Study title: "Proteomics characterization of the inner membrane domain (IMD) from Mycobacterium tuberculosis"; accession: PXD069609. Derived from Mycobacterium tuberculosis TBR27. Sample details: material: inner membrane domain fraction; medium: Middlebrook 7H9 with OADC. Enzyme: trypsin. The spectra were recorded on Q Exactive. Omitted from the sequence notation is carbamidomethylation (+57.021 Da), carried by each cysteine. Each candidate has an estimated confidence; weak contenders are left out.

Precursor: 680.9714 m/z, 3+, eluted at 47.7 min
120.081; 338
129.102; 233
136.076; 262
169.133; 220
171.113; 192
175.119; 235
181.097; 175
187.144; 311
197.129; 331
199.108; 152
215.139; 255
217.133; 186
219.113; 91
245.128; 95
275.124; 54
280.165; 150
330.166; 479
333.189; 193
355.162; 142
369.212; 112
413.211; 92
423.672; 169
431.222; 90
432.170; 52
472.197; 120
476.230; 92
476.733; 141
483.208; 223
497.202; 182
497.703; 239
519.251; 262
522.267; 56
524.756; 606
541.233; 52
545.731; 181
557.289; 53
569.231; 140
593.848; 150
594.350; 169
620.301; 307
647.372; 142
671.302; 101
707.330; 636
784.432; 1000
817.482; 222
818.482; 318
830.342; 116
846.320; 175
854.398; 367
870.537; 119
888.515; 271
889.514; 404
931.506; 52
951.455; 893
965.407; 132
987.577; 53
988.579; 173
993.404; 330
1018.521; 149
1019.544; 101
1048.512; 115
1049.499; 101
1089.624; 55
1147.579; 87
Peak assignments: 175.119 = y1+ +R, 333.189 = y3+ +TG, 519.251 = y5+ +GE, 620.301 = y6+ +T, 707.330 = y7+ +S, 854.398 = y8+ +F, 951.455 = y9+ +P, 476.230 = y9++, 1048.512 = y10+ +P, 524.756 = y10++, 432.170 = b3+ +YMH, 569.231 = b4+ +H, 423.672 = b6++ +YN, 993.404 = b7+ +F, 497.202 = b7++, 545.731 = b8++ +P, 541.233 = a4+, 965.407 = a7+, 217.133 = int FP-CO, 245.128 = int FP, 275.124 = int HH, 120.081 = imm(F), 136.076 = imm(Y), 1049.499 = y10+ isotope
What it could be:
* YMHHYNFPPFSTGETGR: almost certain, 99%
Mods: none | Calculated monoisotopic mass: 2039.8948 Da | Mass error: -1.2 ppm | Explained intensity: 44% | Protein match: Polyribonucleotide nucleotidyltransferase (pnp, P9WI57) | Species: Mycobacterium tuberculosis | Precursor neutral mass: 2039.892 Da | Residues the ladder does not order: Y1-H3, Y5-N6, G13-E14, T15-G16
Another precursor seems to contribute: SSPTVAGLATNTLK (2+, m/z 680.38): 647.372 = y6+, 817.482 = y8+, 888.515 = y9+, 987.577 = y10+